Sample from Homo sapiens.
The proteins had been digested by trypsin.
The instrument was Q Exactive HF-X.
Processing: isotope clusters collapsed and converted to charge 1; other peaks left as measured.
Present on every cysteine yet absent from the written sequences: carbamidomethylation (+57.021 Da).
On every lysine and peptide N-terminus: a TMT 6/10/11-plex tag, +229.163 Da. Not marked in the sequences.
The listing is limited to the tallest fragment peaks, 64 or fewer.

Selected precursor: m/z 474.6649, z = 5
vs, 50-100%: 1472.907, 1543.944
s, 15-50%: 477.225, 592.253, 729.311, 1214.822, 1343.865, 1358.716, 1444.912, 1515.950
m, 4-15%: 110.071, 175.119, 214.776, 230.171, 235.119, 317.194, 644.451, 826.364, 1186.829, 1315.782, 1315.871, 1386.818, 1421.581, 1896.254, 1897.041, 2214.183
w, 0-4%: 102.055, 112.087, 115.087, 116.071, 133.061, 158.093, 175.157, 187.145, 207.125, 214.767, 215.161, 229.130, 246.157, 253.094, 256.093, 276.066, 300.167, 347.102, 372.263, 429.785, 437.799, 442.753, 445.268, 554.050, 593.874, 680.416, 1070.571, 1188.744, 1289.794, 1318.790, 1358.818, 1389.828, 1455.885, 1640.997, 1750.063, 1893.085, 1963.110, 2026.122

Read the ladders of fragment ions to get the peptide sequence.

The precursor sits at m/z 474.6649 with charge 5+, so the neutral mass is 2368.288 Da.

Take water plus a proton (19.018) as the start and read the y series from the C-terminus:
y1 175.119: +156.101 = R
y2 246.157: +71.038 = A
y3 317.194: +71.037 = A
y4 477.225: +160.031 = C(+57.02)
y5 592.253: +115.028 = D
y6 729.311: +137.058 = H
y7 826.364: +97.053 = P
Step from the final y ion to the whole peptide (MH+): 1542.93 = a gap, not read here

b ladder, read from the N-terminal end, beginning with a proton (1.007):
b2 644.451: +643.444 = a gap, perhaps G + K(+229.16), after taking off the terminal +229.16
b 1214.822: +570.371 = a gap, not read here
b 1343.865: +129.043 = E
b 1472.907: +129.042 = E
b 1543.944: +71.037 = A
b 1640.997: +97.053 = P
b 1893.085: +252.088 = a gap, perhaps D + H

Putting the steps together: [gap 643.444][gap 570.371]EEAPHDCAAR. This is not a full sequence.

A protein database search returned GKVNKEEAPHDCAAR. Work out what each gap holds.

[TMT6plex]-GK[TMT6plex] weighs 643.442, for the gap of 643.444.
VNK[TMT6plex] weighs 570.369, for the gap of 570.371.
Calculated mass 2368.289 Da; observed 2368.288 Da.

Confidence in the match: 0.99
Fragment ions:
102.055	E immonium
110.071	H immonium
112.087	R-NH3 immonium
158.093	y_1-NH3
175.119	y_1
207.125	int(PH-CO)
229.130	y_2-NH3
230.171	whole tag
235.119	int(PH)
246.157	y_2
253.094	int(HD)
276.066	int(DC)
300.167	y_3-NH3
317.194	y_3
347.102	int(DCA)
372.263	b_3 2+
477.225	y_4
592.253	y_5
644.451	b_2
729.311	y_6
826.364	y_7
1186.829	a_5
1214.822	b_5
1315.871	a_6
1343.865	b_6
1444.912	a_7
1455.885	b_7-NH3
1472.907	b_7
1515.950	a_8
1543.944	b_8
1640.997	b_9
1893.085	b_11